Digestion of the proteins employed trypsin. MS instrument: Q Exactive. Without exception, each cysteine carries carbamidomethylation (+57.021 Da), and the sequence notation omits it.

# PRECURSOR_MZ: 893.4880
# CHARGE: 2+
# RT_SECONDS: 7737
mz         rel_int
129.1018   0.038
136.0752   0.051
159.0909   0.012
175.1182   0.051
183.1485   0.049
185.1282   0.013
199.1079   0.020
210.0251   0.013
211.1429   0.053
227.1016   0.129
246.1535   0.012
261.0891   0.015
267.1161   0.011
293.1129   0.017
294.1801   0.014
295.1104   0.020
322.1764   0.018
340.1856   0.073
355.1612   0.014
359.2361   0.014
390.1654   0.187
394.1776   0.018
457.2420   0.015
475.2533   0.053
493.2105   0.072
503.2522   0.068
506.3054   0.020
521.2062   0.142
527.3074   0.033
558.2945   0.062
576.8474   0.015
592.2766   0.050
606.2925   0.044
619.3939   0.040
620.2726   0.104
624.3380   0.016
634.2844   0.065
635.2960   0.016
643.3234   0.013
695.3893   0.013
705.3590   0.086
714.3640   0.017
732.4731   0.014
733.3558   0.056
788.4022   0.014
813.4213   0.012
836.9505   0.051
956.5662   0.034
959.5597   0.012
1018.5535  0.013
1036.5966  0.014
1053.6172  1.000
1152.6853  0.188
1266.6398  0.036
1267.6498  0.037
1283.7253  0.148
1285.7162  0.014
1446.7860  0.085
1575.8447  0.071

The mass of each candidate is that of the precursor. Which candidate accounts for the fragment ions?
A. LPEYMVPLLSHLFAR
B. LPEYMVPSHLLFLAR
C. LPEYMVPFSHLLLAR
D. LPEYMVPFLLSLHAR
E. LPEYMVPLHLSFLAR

The answer is B.

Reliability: 99%
Peaks accounted for:
- 136.08: imm Y
- 175.12: y1
- 183.15: a2
- 185.13: int. LA
- 199.11: int. PE-CO
- 211.14: b2
- 227.10: int. PE
- 246.15: y2
- 267.12: int. YM-CO
- 293.11: int. EY
- 295.11: int. YM
- 322.18: b3-H2O
- 340.19: b3
- 359.24: y3
- 390.17: int. PEY
- 394.18: int. YMV
- 475.25: a4
- 503.25: b4
- 506.31: y4
- 521.21: int. PEYM
- 527.31: y9(2+)
- 576.85: y10(2+)
- 606.29: a5
- 619.39: y5
- 620.27: int. PEYMV
- 634.28: b5
- 695.39: int. PSHLLF
- 705.36: b12-H2O(2+)
- 714.36: b12(2+)
- 732.47: y6
- 733.36: b6
- 836.95: y14(2+)
- 956.57: y8
- 1036.60: y9-NH3
- 1053.62: y9
- 1152.69: y10
- 1283.73: y11
- 1446.79: y12
- 1575.84: y13
Likely interfering peptide: EMIEEMASAYQEPEQVVAWYFK, 3+, precursor 893.41. Ions: b2 261.09, y2 294.18, y3 457.24, y4 643.32, y6 813.42, y10 1266.64